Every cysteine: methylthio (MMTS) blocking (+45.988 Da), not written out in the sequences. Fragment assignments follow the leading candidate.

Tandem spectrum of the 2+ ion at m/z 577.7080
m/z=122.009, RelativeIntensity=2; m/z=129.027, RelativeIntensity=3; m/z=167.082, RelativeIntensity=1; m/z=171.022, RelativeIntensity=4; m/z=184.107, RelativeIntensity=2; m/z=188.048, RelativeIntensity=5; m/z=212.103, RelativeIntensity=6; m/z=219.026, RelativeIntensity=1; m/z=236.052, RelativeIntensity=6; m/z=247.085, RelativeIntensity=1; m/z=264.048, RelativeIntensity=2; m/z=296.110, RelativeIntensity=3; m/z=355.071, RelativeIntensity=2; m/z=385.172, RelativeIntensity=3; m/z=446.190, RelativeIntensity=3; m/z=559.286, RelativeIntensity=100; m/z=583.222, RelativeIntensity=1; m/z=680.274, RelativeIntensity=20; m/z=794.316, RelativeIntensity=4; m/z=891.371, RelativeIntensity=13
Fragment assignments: 236.052 a2 | 264.048 b2 | 296.110 y2 | 385.172 internal PTAD | 446.190 y8^2+ | 583.222 y5 | 680.274 y6 | 794.316 y7 | 891.371 y8
Assignment: NCPNPTADCK
Conf.: confident, 99%
Molecular formula: C43H71N13O16S4; Theoretical neutral mass: 1153.4025 Da; Error: -0.9 ppm; Backbone bonds with an ion: 5 of 9; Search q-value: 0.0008; Protein match: CD59 glycoprotein (CD59, P13987); Specificity: one end was not made by the enzyme; Order taken from the database: N1-C2, T6-D8, C9-K10

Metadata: Species of origin: Homo sapiens. Digestion was done with trypsin. For these measurements the instrument was Orbitrap Exploris 480.